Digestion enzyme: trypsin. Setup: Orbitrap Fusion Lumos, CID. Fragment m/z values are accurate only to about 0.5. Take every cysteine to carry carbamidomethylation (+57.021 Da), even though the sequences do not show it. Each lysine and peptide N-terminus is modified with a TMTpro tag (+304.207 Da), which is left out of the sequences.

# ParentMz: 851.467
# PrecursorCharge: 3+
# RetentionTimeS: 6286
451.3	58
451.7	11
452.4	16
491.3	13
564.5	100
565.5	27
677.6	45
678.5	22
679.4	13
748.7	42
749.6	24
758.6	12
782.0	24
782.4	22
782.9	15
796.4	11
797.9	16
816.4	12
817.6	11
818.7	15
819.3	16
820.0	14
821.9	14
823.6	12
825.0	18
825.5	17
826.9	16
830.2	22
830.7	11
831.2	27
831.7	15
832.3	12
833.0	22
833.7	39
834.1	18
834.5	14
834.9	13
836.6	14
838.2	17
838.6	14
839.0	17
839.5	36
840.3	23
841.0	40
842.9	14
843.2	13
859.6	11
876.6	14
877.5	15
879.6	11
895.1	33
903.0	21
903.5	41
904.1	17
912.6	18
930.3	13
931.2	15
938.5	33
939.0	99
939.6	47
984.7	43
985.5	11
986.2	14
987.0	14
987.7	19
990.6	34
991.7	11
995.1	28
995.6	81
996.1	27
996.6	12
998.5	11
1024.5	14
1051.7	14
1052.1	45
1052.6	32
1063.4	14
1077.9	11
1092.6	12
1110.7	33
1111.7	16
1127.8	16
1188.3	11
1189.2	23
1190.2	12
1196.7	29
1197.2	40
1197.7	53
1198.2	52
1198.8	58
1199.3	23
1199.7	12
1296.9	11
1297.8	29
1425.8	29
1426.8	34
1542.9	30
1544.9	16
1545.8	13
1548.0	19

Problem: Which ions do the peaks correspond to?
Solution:
| m/z | ion |
|---|---|
| 451.3 | y1 |
| 564.5 | y2 |
| 677.6 | y3 |
| 748.7 | y4 |
| 876.6 | y5 |
| 990.6 | y6 |
| 1127.8 | y7 |
| 491.3 | b1 |
| 796.4 | b4 |
| 1110.7 | b7 |
| 1296.9 | b8 |
| 1425.8 | b9 |
| 782.0 | b10^2+ |
| 839.0 | b11^2+ |
| 903.0 | b12^2+ |
| 938.5 | b13^2+ |
| 995.1 | b14^2+ |
| 1051.7 | b15^2+ |
| 859.6 | y5-NH3 |
| 565.5 | y2 isotope |
| 678.5 | y3 isotope |
| 749.6 | y4 isotope |
| 991.7 | y6 isotope |
| 1111.7 | b7 isotope |

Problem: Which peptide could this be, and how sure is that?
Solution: WGTFSNLWEHNQAIIK
Confidence: confident, 99%

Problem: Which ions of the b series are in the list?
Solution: b1, b4, b7, b8, b9, b10, b11, b12, b13, b14 and b15.

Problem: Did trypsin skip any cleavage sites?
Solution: None were missed.

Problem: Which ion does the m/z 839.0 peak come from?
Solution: The ion b11^2+ accounts for m/z 839.0: the first 11 residues (WGTFSNLWEHN), charge 2+.